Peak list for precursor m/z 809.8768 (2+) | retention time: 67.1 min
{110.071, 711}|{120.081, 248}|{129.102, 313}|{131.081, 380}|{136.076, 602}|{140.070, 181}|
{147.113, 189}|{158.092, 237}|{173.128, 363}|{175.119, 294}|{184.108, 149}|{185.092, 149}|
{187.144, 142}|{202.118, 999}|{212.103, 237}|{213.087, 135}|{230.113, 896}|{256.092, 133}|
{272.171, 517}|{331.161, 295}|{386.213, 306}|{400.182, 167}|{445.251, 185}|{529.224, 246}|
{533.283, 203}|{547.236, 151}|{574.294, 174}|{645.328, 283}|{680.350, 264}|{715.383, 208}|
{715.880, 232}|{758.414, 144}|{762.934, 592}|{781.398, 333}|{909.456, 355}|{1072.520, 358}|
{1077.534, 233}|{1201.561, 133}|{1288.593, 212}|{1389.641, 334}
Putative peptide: [Carbamidomethyl]-TATSEYQTFFNPR - 0.65; else something unlisted - 0.35
Neutral mass: 1617.739 Da
Marked peaks:
mz,ion
175.119,y1
272.171,y2
386.213,y3
533.283,y4
680.350,y5
781.398,y6
909.456,y7
1072.520,y8
1201.561,y9
1288.593,y10
1389.641,y11
230.113,b2
331.161,b3
547.236,b5
158.092,y1-NH3
212.103,b2-H2O
400.182,b4-H2O
529.224,b5-H2O
131.081,a1
202.118,a2
120.081,immonium F
136.076,immonium Y

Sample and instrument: Organism: Homo sapiens. Proteolytic enzyme: trypsin. These are HCD spectra acquired on Q Exactive.